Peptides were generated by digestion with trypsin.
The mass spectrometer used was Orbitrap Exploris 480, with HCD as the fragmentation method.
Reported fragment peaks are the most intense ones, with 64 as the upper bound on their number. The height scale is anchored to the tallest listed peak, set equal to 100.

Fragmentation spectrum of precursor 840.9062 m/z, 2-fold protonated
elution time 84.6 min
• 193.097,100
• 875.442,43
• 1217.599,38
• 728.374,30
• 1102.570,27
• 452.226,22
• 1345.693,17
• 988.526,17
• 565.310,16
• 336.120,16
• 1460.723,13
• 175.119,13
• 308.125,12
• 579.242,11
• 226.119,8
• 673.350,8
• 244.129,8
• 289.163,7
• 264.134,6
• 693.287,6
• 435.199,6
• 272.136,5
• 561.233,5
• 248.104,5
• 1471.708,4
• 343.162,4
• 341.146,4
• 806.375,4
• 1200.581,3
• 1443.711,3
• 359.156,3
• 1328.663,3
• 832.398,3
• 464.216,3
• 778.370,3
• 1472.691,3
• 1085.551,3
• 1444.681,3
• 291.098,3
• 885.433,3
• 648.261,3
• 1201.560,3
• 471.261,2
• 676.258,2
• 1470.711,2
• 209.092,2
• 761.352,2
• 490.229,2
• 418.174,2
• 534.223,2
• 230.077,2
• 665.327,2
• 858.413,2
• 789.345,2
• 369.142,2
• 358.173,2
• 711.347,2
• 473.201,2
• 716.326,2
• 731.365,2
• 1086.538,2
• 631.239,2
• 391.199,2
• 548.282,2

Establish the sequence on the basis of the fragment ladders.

The precursor sits at m/z 840.9062 with charge 2+, so the neutral mass is 1679.798 Da.

y ladder from the C-terminus, baseline water + proton = 19.018:
y1 175.119: +156.101 = R
y2 289.163: +114.044 = N
y3 452.226: +163.063 = Y
y4 565.310: +113.084 = L/I
y5 728.374: +163.064 = Y
y6 875.442: +147.068 = F
y7 988.526: +113.084 = L/I
y8 1102.570: +114.044 = N
y9 1217.599: +115.029 = D
y10 1345.693: +128.094 = K
y11 1460.723: +115.030 = D
From the final y ion to the whole peptide (MH+): 220.08 = Y with the terminal +57.02

Take a proton (1.007) as the start and read the b series from the N-terminus:
b? 336.120: +335.113 = residues not identified by this step
b? 464.216: +128.096 = K
b? 579.242: +115.026 = D
b? 693.287: +114.045 = N
b? 806.375: +113.088 = L/I

The peptide [Carbamidomethyl]-YDKDNLFYIYNR is the match, with a theoretical mass of 1679.794 Da. The mass differences alone cannot distinguish L from I.

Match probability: 85%
Assigned peaks: y1 at 175.119; a1 at 193.097; int(DN) at 230.077; int(DK) at 244.129; y2-NH3 at 272.136; y2 at 289.163; a2 at 308.125; b2 at 336.120; int(DNL) at 343.162; int(KDN) at 358.173; int(DKD) at 359.156; int(IYN) at 391.199; y3-NH3 at 435.199; y3 at 452.226; b3 at 464.216; int(DKDN) at 473.201; int(DNLF) at 490.229; y4-NH3 at 548.282; b4-H2O at 561.233; y4 at 565.310; b4 at 579.242; y10^2 at 673.350; b5-NH3 at 676.258; b5 at 693.287; y5-NH3 at 711.347; y5 at 728.374; a6 at 778.370; b6-NH3 at 789.345; b6 at 806.375; prec-NH3^2 at 832.398; y6-NH3 at 858.413; y6 at 875.442; y7 at 988.526; y8-NH3 at 1085.551; y8 at 1102.570; y9-NH3 at 1200.581; y9 at 1217.599; y10-NH3 at 1328.663; y10 at 1345.693; y11 at 1460.723